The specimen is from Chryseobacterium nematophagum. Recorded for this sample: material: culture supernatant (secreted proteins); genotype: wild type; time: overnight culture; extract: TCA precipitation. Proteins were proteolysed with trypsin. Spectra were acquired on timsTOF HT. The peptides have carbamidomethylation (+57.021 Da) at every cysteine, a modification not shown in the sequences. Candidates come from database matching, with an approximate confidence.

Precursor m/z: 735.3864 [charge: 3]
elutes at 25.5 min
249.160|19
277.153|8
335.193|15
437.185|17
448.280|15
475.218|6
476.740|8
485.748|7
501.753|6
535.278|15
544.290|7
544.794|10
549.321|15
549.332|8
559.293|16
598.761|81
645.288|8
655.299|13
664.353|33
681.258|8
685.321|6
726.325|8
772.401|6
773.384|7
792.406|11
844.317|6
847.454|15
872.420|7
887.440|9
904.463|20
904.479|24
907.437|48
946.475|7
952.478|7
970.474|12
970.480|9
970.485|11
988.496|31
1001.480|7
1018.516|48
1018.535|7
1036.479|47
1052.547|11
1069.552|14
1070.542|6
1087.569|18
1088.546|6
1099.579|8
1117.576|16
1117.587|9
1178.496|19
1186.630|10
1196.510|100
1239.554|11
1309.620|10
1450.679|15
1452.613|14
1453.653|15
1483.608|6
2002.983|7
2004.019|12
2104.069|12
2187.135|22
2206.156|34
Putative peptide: VTIDKDNTTVVNGGGEESKIK (very likely)
Modifications: none
Precursor error: +1.9 ppm
Bonds covered: 7 of 20
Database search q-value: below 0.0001
Protein's organism: Chryseobacterium nematophagum
Precursor neutral mass: 2203.137 Da
Peak annotations:
485.748 → b9-H2O++
535.278 → b10-H2O++
544.290 → b10++
544.794 → b10++ M+1
559.293 → y11++
847.454 → y8
887.440 → b8
904.479 → y9
970.485 → b9-H2O
988.496 → b9
1001.480 → y10-NH3
1018.516 → y10
1069.552 → b10-H2O
1070.542 → b10-NH3
1087.569 → b10
1099.579 → y11-H2O
1117.587 → y11
1186.630 → b11
2004.019 → y19